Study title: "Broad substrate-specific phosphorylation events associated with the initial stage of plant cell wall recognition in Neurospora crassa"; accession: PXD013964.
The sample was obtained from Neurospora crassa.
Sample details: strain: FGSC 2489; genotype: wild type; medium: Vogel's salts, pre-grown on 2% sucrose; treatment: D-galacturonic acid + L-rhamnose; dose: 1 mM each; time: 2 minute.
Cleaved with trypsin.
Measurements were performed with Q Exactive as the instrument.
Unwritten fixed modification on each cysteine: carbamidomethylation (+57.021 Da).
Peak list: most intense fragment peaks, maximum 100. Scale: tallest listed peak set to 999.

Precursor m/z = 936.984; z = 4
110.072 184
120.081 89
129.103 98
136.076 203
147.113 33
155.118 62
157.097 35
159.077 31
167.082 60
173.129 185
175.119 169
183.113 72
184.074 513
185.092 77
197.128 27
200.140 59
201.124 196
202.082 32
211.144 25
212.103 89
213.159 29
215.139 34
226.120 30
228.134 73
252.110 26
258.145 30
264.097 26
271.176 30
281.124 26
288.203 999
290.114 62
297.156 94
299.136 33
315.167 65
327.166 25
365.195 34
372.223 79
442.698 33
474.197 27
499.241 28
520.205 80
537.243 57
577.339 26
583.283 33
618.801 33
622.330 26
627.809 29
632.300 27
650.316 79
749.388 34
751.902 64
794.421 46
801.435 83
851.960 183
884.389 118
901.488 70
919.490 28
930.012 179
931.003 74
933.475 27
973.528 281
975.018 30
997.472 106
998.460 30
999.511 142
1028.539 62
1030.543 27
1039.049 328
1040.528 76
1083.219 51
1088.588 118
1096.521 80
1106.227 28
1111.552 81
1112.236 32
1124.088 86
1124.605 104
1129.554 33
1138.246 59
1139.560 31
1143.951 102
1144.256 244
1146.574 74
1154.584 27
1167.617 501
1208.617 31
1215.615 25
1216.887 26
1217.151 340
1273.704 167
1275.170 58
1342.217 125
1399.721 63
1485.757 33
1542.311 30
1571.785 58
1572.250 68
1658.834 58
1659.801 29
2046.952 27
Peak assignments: 110.072 H immonium, 120.081 F immonium, 129.103 GV-CO internal, 136.076 Y immonium, 157.097 GV internal, 159.077 SA internal, 167.082 PS-H2O internal, 173.129 a2, 175.119 y1, 183.113 b2-H2O, 185.092 PS internal, 200.140 LN-CO internal, 201.124 b2, 202.082 SN internal, 212.103 NP internal, 213.159 LV internal, 228.134 LN internal, 252.110 NH internal, 258.145 VSA internal, 271.176 y2-NH3, 281.124 SNP-H2O internal, 288.203 y2, 297.156 b3-H2O, 299.136 SNP internal, 315.167 b3, 365.195 LNH internal, 520.205 PSYGD internal, 751.902 y13²⁺, 801.435 y14²⁺, 851.960 y15²⁺, 901.488 y16²⁺, 930.012 y17²⁺, 973.528 y18²⁺, 999.511 y9, 1030.543 y19-NH3²⁺, 1039.049 y19²⁺, 1088.588 y20²⁺, 1111.552 y31³⁺, 1124.088 y21²⁺, 1129.554 y10-NH3, 1146.574 y10, 1167.617 y22²⁺, 1208.617 y23-NH3²⁺, 1217.151 y23²⁺, 1273.704 y24²⁺, 1342.217 y25²⁺, 1485.757 y13-NH3
Best candidate: LSNPSYGDLNHLVSAVMSGVTVSLRFPGQLNSDLR picked at isotope +1
Probability correct: 0.50
Next best: LSNPSYGDLN[Deamidated]HLVSAVMSGVTVSLRFPGQLNSDLR, 0.35; anything else, 0.15
The 1 Da shift has two readings: isotope or deamidation.
Organism: Neurospora crassa
Precursor neutral mass: 3743.907 Da (M+1 peak)